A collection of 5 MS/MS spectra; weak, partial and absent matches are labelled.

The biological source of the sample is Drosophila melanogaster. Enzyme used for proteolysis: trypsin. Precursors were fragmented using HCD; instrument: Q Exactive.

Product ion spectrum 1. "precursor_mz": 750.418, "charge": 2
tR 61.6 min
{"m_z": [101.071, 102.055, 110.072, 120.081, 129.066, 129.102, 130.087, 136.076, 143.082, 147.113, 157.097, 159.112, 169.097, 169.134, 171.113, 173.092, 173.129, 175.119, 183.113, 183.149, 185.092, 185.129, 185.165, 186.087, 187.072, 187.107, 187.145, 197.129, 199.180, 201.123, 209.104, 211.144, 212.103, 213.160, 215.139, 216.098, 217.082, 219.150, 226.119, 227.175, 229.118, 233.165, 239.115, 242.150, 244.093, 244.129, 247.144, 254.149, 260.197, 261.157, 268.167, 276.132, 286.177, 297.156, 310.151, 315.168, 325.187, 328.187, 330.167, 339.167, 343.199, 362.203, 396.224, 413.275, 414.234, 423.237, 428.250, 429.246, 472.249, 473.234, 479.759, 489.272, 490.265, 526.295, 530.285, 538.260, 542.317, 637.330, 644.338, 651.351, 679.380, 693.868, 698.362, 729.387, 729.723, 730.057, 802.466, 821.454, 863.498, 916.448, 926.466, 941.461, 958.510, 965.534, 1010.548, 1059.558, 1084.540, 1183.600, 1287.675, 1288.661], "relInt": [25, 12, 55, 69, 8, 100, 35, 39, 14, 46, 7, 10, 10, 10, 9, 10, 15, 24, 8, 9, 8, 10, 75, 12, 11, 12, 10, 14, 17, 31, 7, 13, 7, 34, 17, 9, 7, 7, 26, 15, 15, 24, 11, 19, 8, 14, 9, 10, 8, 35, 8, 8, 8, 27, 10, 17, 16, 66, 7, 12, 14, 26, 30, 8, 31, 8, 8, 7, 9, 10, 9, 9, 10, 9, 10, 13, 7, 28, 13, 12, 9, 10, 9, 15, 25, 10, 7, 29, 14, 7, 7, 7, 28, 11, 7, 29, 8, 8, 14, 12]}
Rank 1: IVDITHALFQTNK (0.99)
Calculated mass: 1498.8144 Da
Explained intensity: 56%
Cleavages seen: 11 of 12
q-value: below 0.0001
Peak labels:
y1+	147.113
y2+	261.157
y3+	362.203
y4+	490.265
y5+	637.330
y7+	821.454
y8+	958.510
y8++	479.759
y9+	1059.558
y9++	530.285
y11+	1287.675
y11++	644.338
y12++	693.868
b2+	213.160
b3+	328.187
b5+	542.317
b6+	679.380
b8+	863.498
y1-H2O+	129.102
y1-NH3+	130.087
y2-NH3+	244.129
y4-H2O+	472.249
y4-NH3+	473.234
a2+	185.165
internal AL	185.129
internal IT-CO	187.145
internal IT-H2O	197.129
internal DI-CO	201.123
internal HA	209.104
internal IT	215.139
internal TN	216.098
internal DI	229.118
internal TH	239.115
internal FQ	276.132
internal THA	310.151
internal DIT	330.167
internal ITHA	423.237
Q immonium	101.071
H immonium	110.072
F immonium	120.081

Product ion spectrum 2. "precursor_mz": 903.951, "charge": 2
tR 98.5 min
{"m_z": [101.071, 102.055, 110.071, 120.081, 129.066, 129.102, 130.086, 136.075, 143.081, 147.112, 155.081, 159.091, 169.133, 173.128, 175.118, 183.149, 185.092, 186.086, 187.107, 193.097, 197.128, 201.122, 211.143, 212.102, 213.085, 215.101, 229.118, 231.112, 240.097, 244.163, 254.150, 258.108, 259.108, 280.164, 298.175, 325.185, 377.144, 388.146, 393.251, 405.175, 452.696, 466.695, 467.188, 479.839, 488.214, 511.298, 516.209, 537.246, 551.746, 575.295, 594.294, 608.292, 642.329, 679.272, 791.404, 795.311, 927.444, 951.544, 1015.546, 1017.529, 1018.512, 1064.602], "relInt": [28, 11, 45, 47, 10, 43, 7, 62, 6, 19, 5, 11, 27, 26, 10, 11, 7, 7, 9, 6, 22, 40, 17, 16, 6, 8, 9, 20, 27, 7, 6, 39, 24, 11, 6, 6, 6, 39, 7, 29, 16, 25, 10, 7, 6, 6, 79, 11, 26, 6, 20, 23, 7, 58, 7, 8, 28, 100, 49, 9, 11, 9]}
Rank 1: [-17.0265]-QFEQYLPLVMGPVM[+15.9949]R (0.80) / [-17.0265]-QFEQYLPLVM[+15.9949]GPVMR (0.15)
Same sequence; the site is what is uncertain.
Peak labels under the best match:
y1+	175.118
y5+	575.295
y9+	1015.546
b2+	259.108
b3+	388.146
b4+	516.209
b5+	679.272
y5-CH4SO+	511.298
y9-CH4SO+	951.544
a2+	231.112
a4+	488.214
internal GPV	254.150
internal FEQ	405.175
Q immonium	101.071
E immonium	102.055
F immonium	120.081
Y immonium	136.075

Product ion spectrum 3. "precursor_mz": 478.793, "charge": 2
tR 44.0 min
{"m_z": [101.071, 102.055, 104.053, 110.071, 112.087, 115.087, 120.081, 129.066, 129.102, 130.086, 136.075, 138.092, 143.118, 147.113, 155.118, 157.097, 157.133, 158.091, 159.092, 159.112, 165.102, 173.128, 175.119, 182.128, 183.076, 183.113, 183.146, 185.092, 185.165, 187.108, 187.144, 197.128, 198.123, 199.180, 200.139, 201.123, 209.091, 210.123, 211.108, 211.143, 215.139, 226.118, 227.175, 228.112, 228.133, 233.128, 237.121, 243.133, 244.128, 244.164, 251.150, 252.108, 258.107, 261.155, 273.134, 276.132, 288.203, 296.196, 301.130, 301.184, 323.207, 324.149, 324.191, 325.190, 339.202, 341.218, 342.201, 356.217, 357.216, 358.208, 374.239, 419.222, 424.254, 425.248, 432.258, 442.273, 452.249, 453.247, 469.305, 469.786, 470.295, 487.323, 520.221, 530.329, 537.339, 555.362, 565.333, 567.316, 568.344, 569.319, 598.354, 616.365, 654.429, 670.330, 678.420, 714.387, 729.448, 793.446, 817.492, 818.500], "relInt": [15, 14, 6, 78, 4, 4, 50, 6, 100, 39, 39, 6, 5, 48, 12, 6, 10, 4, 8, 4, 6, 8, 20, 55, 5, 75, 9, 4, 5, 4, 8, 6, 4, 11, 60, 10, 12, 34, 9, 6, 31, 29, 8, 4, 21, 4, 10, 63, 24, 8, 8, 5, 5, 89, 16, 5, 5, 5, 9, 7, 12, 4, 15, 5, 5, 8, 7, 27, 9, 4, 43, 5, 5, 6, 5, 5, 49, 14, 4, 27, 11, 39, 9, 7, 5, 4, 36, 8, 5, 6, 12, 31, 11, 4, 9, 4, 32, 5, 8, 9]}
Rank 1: QVLEIINK (0.99)
Calculated mass: 955.5702 Da
Explained intensity: 56%
Cleavages seen: 6 of 7
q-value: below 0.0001
Peak labels:
y1+	147.113
y2+	261.155
y3+	374.239
y4+	487.323
y4++	244.164
y5+	616.365
y6+	729.448
b2+	228.133
b3+	341.218
y1-H2O+	129.102
y1-NH3+	130.086
y2-NH3+	244.128
y3-NH3+	357.216
y4-NH3+	470.295
y5-H2O+	598.354
b2-H2O+	210.123
b2-NH3+	211.108
b3-H2O+	323.207
b3-NH3+	324.191
b4-H2O+	452.249
b5-H2O+	565.333
b6-H2O+	678.420
b7-NH3+	793.446
a1+	101.071
a2+	200.139
precursor-H2O++	469.786
internal II-CO	199.180
internal LE-CO	215.139
internal II	227.175
internal LE	243.133
internal VLE	342.201
internal LEI	356.217
E immonium	102.055

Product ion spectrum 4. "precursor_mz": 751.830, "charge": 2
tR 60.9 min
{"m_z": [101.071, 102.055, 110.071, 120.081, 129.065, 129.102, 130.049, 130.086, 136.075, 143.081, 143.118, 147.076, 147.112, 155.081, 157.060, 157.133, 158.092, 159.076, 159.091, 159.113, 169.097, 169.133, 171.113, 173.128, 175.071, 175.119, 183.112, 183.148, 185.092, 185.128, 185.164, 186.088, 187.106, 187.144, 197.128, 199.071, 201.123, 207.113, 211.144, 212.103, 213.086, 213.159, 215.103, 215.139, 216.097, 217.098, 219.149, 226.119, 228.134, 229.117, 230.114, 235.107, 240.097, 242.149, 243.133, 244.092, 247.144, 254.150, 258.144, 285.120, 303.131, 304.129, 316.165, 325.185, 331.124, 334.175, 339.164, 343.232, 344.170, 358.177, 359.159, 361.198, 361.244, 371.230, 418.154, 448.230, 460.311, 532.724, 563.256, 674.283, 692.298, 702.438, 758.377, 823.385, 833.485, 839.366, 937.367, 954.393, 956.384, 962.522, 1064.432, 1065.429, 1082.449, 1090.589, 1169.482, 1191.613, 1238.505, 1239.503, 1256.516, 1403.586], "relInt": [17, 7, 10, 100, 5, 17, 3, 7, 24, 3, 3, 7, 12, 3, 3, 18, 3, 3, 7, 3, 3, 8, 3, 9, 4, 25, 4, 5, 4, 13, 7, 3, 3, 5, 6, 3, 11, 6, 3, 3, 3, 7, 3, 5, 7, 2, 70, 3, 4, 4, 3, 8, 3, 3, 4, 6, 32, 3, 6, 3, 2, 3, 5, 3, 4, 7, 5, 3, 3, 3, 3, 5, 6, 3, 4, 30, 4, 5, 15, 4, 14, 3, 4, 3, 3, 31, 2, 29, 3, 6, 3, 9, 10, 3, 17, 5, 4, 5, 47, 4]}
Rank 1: VFSSQDFEDSWR (0.99)
Calculated mass: 1501.6474 Da
Explained intensity: 65%
Cleavages seen: 11 of 11
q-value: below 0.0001
Peak labels:
y1+	175.119
y2+	361.198
y3+	448.230
y4+	563.256
y5+	692.298
y6+	839.366
y7+	954.393
y8+	1082.449
y9+	1169.482
y10+	1256.516
y11+	1403.586
b2+	247.144
b3+	334.175
y1-NH3+	158.092
y2-NH3+	344.170
y5-H2O+	674.283
y7-NH3+	937.367
y8-H2O+	1064.432
y8-NH3+	1065.429
y8-H2O++	532.724
y10-H2O+	1238.505
b3-H2O+	316.165
a2+	219.149
internal SS-CO	147.076
internal SS-H2O	157.060
internal SS	175.071
internal FS-CO	207.113
internal SQ	216.097
internal FS-H2O	217.098
internal FS	235.107
internal QD	244.092
internal SSQ-H2O	285.120
internal SSQ	303.131
internal SQD	331.124
internal SSQD	418.154
Q immonium	101.071
E immonium	102.055
F immonium	120.081
W immonium	159.091
y10-H2O+ M+1	1239.503

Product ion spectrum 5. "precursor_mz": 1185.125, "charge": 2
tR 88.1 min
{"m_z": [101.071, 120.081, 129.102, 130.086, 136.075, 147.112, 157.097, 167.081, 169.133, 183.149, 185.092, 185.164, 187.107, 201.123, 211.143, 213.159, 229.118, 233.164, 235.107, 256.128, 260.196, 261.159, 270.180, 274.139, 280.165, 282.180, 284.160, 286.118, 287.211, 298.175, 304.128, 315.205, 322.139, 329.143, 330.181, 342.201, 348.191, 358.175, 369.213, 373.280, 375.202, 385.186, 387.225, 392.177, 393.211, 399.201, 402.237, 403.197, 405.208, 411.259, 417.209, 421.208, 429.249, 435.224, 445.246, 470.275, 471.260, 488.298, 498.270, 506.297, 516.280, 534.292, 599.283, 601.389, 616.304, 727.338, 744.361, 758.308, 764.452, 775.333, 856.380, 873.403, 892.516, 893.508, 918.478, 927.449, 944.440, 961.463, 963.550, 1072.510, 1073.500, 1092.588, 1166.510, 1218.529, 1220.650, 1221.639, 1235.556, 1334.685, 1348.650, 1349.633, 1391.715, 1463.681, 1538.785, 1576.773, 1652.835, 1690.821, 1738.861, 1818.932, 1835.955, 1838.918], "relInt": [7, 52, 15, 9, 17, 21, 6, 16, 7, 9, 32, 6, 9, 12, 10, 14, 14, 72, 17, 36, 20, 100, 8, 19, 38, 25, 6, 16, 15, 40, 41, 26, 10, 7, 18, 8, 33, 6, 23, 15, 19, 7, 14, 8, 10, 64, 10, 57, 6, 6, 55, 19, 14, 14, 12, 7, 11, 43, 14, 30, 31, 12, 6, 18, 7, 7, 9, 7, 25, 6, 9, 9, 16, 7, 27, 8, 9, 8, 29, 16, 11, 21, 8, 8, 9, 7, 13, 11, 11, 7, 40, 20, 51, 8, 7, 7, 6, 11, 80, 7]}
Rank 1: IFSSVPSIFGNQEAQYIDLIK (0.99)
Calculated mass: 2368.2315 Da
Explained intensity: 64%
Cleavages seen: 16 of 20
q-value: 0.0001
Peak labels:
y1+	147.112
y2+	260.196
y3+	373.280
y5+	601.389
y6+	764.452
y7+	892.516
y8+	963.550
y9+	1092.588
y10+	1220.650
y11+	1334.685
y12+	1391.715
y13+	1538.785
y16+	1835.955
y16++	918.478
b2+	261.159
b3+	348.191
b4+	435.224
b5+	534.292
y1-H2O+	129.102
y1-NH3+	130.086
y16-NH3+	1818.932
b3-H2O+	330.181
b4-H2O+	417.209
b5-H2O+	516.280
a2+	233.164
a5+	506.297
internal PS-CO	157.097
internal PS-H2O	167.081
internal PS	185.092
internal SV	187.107
internal SI	201.123
internal ID	229.118
internal FS	235.107
internal SSV-H2O	256.128
internal SSV	274.139
internal PSI-H2O	280.165
internal SVP	284.160
internal PSI	298.175
internal FSS-H2O	304.128
internal FSS	322.139
internal QEA	329.143
internal IDL	342.201
internal FSSV	421.208
internal PSIF	445.246
internal PSIFGN	616.304
Q immonium	101.071
F immonium	120.081
Y immonium	136.075